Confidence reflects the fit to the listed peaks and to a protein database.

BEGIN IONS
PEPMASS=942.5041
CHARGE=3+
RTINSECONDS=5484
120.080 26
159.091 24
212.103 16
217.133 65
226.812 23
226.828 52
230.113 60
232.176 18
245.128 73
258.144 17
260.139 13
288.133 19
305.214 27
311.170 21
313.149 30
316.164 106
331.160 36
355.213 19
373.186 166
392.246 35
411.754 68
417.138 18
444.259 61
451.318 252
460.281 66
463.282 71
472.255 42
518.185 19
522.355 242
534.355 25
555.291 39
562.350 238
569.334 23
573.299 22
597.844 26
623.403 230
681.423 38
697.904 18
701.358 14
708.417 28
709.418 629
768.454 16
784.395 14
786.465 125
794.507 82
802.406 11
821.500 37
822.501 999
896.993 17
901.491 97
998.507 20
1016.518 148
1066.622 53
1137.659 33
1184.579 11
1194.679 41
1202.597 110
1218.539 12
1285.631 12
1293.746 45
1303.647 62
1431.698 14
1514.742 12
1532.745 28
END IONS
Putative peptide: (+304.21)-SAVFIPFAGVTQTWDDYTAK(+304.21)
Certainty: 0.65
Also possible: (+304.21)-SAVFLPFAGVTQTWDDYTAK(+304.21) (0.30)
Peaks accounted for for the first candidate:
ion	m/z
Imm-F	120.080
Imm-W	159.091
internal TQ-H2O	212.103
internal PF-CO	217.133
internal TQ	230.113
internal PF	245.128
internal GVT	258.144
internal TW-CO	260.139
internal TW	288.133
cleaved tag	305.214
internal TQT-H2O	313.149
internal PFA	316.164
internal TQT	331.160
internal PFAG	373.186
b1	392.246
internal WDD	417.138
y1	451.318
b2	463.282
internal PFAGV	472.255
internal TWDD	518.185
y2	522.355
a3	534.355
b3	562.350
internal PFAGVT	573.299
y3	623.403
a4	681.423
b4	709.418
y4-H2O	768.454
y4	786.465
a5	794.507
b5	822.501
y5	901.491
y6-H2O	998.507
y6	1016.518
b7	1066.622
b8	1137.659
y7-H2O	1184.579
b9	1194.679
y7	1202.597
y8-H2O	1285.631
b10	1293.746
y8	1303.647
y9	1431.698
y10-H2O	1514.742
y10	1532.745

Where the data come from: Proteins were cut into peptides with trypsin. Recorded on Orbitrap Fusion Lumos.